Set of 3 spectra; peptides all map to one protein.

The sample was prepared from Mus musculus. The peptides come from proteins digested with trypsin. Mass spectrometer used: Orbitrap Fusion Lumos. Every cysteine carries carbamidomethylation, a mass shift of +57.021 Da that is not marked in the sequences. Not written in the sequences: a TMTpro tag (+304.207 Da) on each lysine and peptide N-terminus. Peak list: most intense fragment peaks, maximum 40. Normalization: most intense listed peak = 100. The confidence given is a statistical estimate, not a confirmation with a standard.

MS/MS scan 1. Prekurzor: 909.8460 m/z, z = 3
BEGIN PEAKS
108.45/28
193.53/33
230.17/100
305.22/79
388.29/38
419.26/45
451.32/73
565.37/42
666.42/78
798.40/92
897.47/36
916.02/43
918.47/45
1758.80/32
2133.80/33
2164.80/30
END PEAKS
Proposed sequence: NYTDVYDKNNLLTNK
Estimated confidence: high
Peaks accounted for: 798.40 (b4+), 305.22 (intact tag), 666.42 (y3+), 451.32 (y1+), 419.26 (b1+), 918.47 (b10++), 916.02 (y10++), 565.37 (y2+), 897.47 (b5+)

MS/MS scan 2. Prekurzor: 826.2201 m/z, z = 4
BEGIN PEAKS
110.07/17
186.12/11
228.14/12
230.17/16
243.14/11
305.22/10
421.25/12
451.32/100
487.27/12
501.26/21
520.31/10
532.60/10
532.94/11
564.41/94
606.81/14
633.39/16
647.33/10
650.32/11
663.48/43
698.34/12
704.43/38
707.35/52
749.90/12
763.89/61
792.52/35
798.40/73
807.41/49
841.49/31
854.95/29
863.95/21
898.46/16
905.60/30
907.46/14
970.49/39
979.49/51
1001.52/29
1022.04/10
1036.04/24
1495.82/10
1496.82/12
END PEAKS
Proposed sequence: GASIAHCPNSNLSLSSGLLNVLEVLK
Estimated confidence: high
Peaks accounted for: 451.32 (y1+), 564.41 (y2+), 798.40 (b13-H2O++), 763.89 (b12++), 707.35 (b11++), 979.49 (b17++), 807.41 (b13++), 663.48 (y3+), 970.49 (b17-H2O++), 704.43 (b5+), 792.52 (y4+), 841.49 (b6+), 905.60 (y5+), 1001.52 (b7+), 854.95 (b14-H2O++), 1036.04 (b18++), 863.95 (b14++), 501.26 (b7++), 110.07 (immonium H), 633.39 (b4+), 898.46 (b15-H2O++), 907.46 (b15++), 606.81 (b9++), 698.34 (b11-H2O++), 421.25 (b6++), 228.14 (internal-NL), 243.14 (internal-LE), 650.32 (b10++), 520.31 (b3+), 305.22 (intact tag)

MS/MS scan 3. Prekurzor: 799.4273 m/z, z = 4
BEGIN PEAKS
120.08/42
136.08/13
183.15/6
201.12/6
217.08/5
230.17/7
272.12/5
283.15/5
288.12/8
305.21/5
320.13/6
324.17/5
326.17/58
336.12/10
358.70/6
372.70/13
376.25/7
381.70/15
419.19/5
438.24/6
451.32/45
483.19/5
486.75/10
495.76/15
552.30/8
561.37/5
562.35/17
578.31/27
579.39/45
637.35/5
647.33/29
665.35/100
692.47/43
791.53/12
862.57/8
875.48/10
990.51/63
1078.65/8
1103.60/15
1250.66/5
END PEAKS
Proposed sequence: ASDSPIDLFYGDFVGDISEAVIQK
Estimated confidence: high
Peaks accounted for: 665.35 (b4+), 990.51 (b7+), 326.17 (internal-PID), 579.39 (y2+), 451.32 (y1+), 692.47 (y3+), 120.08 (immonium F), 647.33 (b4-H2O+), 578.31 (b3+), 562.35 (y2-NH3+), 1103.60 (b8+), 136.08 (immonium Y), 791.53 (y4+), 875.48 (b6+), 336.12 (internal-YGD), 1078.65 (y7+), 288.12 (internal-SEA), 862.57 (y5+), 376.25 (b1+), 320.13 (internal-GDF), 201.12 (internal-IS), 1250.66 (b9+), 305.21 (intact tag), 419.19 (internal-GDFV), 217.08 (internal-SE), 483.19 (internal-FYGD), 637.35 (a4+), 272.12 (internal-VGD)

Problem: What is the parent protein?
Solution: Guanine deaminase (Gda, Q9R111).

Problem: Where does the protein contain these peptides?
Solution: NYTDVYDKNNLLTNK (260-274), GASIAHCPNSNLSLSSGLLNVLEVLK (295-320), ASDSPIDLFYGDFVGDISEAVIQK (404-427).

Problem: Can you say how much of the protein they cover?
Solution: Sequence coverage: 65/454 residues, 14%.